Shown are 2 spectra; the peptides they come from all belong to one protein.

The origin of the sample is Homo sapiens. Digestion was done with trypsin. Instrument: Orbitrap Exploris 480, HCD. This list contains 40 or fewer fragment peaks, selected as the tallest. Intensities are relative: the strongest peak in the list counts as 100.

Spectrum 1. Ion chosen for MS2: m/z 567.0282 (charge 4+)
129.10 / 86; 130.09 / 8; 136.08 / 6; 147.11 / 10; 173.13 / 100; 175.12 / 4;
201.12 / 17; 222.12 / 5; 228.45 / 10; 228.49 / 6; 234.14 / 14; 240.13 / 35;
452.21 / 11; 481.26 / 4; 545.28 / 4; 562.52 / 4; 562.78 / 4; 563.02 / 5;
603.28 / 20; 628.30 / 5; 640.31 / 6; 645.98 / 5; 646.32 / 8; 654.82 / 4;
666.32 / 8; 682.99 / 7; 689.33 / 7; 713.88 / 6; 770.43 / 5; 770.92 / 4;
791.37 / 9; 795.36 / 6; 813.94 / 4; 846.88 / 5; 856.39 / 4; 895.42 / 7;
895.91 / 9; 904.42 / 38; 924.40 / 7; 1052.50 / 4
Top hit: SLEKPEGSEKQKEEVDSMSK
How sure: 99%
Other possibilities: -
Assigned peaks:
129.10 / 86 <y1-H2O>; 130.09 / 8 <y1-NH3>; 136.08 / 6 <unassigned>; 147.11 / 10 <y1>; 173.13 / 100 <a2>; 175.12 / 4 <unassigned>;
201.12 / 17 <b2>; 222.12 / 5 <unassigned>; 228.45 / 10 <unassigned>; 228.49 / 6 <unassigned>; 234.14 / 14 <y2>; 240.13 / 35 <unassigned>;
452.21 / 11 <y4>; 481.26 / 4 <unassigned>; 545.28 / 4 <unassigned>; 562.52 / 4 <prec-H2O 4+>; 562.78 / 4 <prec-NH3 4+>; 563.02 / 5 <unassigned>;
603.28 / 20 <y16 3+>; 628.30 / 5 <int(PEGSEK)>; 640.31 / 6 <unassigned>; 645.98 / 5 <y17 3+>; 646.32 / 8 <y11-NH3 2+>; 654.82 / 4 <y11 2+>;
666.32 / 8 <y6>; 682.99 / 7 <unassigned>; 689.33 / 7 <unassigned>; 713.88 / 6 <unassigned>; 770.43 / 5 <unassigned>; 770.92 / 4 <unassigned>;
791.37 / 9 <y14 2+>; 795.36 / 6 <y7>; 813.94 / 4 <unassigned>; 846.88 / 5 <y15-H2O 2+>; 856.39 / 4 <unassigned>; 895.42 / 7 <y16-H2O 2+>;
895.91 / 9 <y16-NH3 2+>; 904.42 / 38 <y16 2+>; 924.40 / 7 <y8>; 1052.50 / 4 <y9>

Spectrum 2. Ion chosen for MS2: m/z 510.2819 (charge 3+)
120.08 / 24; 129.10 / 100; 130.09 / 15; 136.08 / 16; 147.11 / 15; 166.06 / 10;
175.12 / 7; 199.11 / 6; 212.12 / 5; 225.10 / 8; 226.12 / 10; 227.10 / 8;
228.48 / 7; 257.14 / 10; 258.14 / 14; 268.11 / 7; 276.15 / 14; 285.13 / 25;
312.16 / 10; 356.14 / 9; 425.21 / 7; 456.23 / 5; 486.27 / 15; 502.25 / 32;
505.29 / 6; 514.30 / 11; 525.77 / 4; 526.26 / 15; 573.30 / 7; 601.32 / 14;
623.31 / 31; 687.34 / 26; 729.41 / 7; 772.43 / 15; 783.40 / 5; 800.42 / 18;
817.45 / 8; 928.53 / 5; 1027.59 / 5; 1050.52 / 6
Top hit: RLTDSNLKVPEEK
How sure: 99%
Other possibilities: -
Assigned peaks:
120.08 / 24 <unassigned>; 129.10 / 100 <y1-H2O>; 130.09 / 15 <y1-NH3>; 136.08 / 16 <unassigned>; 147.11 / 15 <y1>; 166.06 / 10 <unassigned>;
175.12 / 7 <unassigned>; 199.11 / 6 <unassigned>; 212.12 / 5 <unassigned>; 225.10 / 8 <unassigned>; 226.12 / 10 <unassigned>; 227.10 / 8 <unassigned>;
228.48 / 7 <unassigned>; 257.14 / 10 <unassigned>; 258.14 / 14 <y2-H2O>; 268.11 / 7 <unassigned>; 276.15 / 14 <y2>; 285.13 / 25 <unassigned>;
312.16 / 10 <unassigned>; 356.14 / 9 <int(PEE)>; 425.21 / 7 <unassigned>; 456.23 / 5 <unassigned>; 486.27 / 15 <b4>; 502.25 / 32 <y4>;
505.29 / 6 <b9-H2O 2+>; 514.30 / 11 <b9 2+>; 525.77 / 4 <unassigned>; 526.26 / 15 <unassigned>; 573.30 / 7 <b5>; 601.32 / 14 <y5>;
623.31 / 31 <unassigned>; 687.34 / 26 <b6>; 729.41 / 7 <y6>; 772.43 / 15 <a7>; 783.40 / 5 <b7-NH3>; 800.42 / 18 <b7>;
817.45 / 8 <unassigned>; 928.53 / 5 <unassigned>; 1027.59 / 5 <b9>; 1050.52 / 6 <unassigned>
Likely co-fragmented peptide: FHFSDKPQPDSKPTYSR, charge 4, m/z 510.00; its peaks: y1 at 175.12; b2 at 285.13; y3 at 425.21; y4 at 526.26; y5 at 623.31; y9 at 1050.52

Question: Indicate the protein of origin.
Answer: PHD finger protein 3 (PHF3, Q92576).